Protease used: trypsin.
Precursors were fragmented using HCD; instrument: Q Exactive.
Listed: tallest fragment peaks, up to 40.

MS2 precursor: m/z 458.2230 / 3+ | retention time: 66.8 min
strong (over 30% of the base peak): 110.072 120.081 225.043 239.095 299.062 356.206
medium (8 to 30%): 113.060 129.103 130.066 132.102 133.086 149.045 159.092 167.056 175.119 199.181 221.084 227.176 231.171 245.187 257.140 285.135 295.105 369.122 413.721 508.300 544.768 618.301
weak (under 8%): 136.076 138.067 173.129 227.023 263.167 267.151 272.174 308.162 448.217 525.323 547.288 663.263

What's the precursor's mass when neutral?
Mass (neutral) 1371.647 Da, computed as (m/z − 1.00728) × 3.

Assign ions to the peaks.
[(110.072, "immonium H"), (120.081, "immonium F"), (159.092, "immonium W"), (175.119, "y1"), (257.140, "a2"), (263.167, "y4^2"), (272.174, "y2"), (285.135, "b2"), (356.206, "y5^2"), (413.721, "y6^2"), (508.300, "y4-17"), (525.323, "y4"), (544.768, "y8^2"), (618.301, "y9^2")]

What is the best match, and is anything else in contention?
HFFDDWPRPR (99%)

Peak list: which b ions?
b2.

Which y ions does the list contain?
y1, y2, y4, y5, y6, y8 and y9.